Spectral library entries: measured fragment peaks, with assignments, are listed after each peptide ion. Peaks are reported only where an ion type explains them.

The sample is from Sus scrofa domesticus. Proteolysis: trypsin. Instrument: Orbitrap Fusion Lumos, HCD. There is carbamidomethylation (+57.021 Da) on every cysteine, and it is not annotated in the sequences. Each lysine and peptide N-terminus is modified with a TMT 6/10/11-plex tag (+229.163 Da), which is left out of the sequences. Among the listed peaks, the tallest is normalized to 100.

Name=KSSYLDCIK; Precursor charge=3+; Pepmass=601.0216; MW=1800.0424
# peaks
	136.076 47% [immonium Y]
	230.170 100% [tag ion]
	376.275 62% [y1]
	381.250 10% [b3++]
	462.781 8% [b4++]
	489.359 9% [y2]
	576.836 28% [b6++]
	587.427 5% [b1]
	649.390 19% [y3]
	656.851 5% [b7++]
	764.416 13% [y4]
	877.499 6% [y5]
	896.557 5% [a4]
	924.553 5% [b4]
	1152.663 9% [b6]
END
Match confidence: 99%

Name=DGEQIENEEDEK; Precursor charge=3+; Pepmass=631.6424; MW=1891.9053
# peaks
	230.170 100% [tag ion]
	345.197 10% [b1]
	376.276 78% [y1]
	402.219 13% [b2]
	487.307 20% [y2-H2O]
	505.318 29% [y2]
	531.261 74% [b3]
	620.345 27% [y3]
	659.319 93% [b4]
	731.377 8% [y4-H2O]
	744.408 10% [a5]
	749.387 12% [y4]
	772.403 17% [b5]
	901.445 11% [b6]
END
Match confidence: 99%